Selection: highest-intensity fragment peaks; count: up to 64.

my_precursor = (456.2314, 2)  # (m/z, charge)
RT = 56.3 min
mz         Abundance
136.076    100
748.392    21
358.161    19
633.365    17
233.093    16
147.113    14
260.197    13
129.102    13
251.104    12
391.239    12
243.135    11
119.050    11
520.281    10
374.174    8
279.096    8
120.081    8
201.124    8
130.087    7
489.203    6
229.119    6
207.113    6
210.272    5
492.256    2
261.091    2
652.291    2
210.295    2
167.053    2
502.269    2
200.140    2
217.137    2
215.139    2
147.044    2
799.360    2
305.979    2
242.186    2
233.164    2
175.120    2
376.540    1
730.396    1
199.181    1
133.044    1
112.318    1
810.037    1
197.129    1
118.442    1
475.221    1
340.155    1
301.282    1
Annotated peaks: 136.076 = immonium Y, 748.392 = y6, 358.161 = int(DIE), 633.365 = y5, 147.113 = y1, 260.197 = y2, 129.102 = y1-H2O, 251.104 = a2, 391.239 = y3, 243.135 = int(IE), 520.281 = y4, 374.174 = b3-H2O, 279.096 = b2, 201.124 = int(DI-CO), 130.087 = y1-NH3, 489.203 = int(DIEM), 229.119 = int(DI), 261.091 = b2-H2O, 502.269 = y4-H2O, 215.139 = int(IE-CO), 242.186 = y2-H2O
Peptide: YDIEMLK
Match probability: 0.99
Modified residues: none; Molecular formula: C41H66N8O13S; Monoisotopic mass: 910.4470 Da; Backbone bonds with an ion: 6 of 6; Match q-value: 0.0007; Protein: UvrABC system protein B (uvrB, Q180R0); Location: 290-296; Measured neutral mass: 910.448 Da; Order not fixed by the main ion series: none

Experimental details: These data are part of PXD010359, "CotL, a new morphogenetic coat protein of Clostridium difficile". The biological source of the sample is Clostridioides difficile 630. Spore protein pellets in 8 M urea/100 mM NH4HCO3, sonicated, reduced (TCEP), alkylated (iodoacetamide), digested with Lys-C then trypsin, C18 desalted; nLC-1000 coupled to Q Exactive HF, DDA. Sample details: strain: 630; material: spores; extract: total spore proteins, urea 8 M. Proteolysis was carried out with trypsin. Spectra were recorded on Q Exactive HF using HCD fragmentation.